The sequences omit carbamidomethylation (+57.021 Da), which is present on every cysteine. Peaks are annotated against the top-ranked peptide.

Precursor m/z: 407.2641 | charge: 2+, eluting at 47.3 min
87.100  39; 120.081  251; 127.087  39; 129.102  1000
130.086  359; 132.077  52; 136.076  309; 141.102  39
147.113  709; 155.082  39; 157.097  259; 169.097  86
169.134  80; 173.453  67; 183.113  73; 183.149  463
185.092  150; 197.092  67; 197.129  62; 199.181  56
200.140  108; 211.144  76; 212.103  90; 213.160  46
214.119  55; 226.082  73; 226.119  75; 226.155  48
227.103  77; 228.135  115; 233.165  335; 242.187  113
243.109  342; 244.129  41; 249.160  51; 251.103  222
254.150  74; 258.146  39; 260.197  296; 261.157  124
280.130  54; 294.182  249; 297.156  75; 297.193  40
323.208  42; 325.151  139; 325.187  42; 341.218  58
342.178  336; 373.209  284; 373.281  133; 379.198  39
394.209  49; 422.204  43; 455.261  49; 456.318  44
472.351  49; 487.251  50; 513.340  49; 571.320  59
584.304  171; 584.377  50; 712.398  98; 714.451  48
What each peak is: y1-H2O 129.10; y1 147.11; y1-NH3 130.09; b3 342.18; y2 260.20; b3-NH3 325.15; y3 373.28; y2-H2O 242.19; b2-NH3 197.09; QVI internal 341.22; b2 214.12; NQVI internal 455.26; y4 472.35; y6 714.45
Rank 1: VNQVILK
Probability correct: 0.99
Mods: none | Chemical formula: C37H68N10O10 | Precursor error: +2.0 ppm | Matched intensity: 39% | Backbone bonds with an ion: 6 of 6 | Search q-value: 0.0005 | From protein: Cobalt chelatase (CbiK) (cbiK, D5REW9) | Position in protein: 238-244 | Organism: Fusobacterium nucleatum | Stretches of unproven order: none

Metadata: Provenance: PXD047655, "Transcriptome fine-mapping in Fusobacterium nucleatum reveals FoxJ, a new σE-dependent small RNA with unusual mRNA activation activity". The specimen is from Fusobacterium nucleatum subsp. nucleatum ATCC 23726. Protease used: trypsin. Instrument = Orbitrap Fusion; fragmentation = HCD.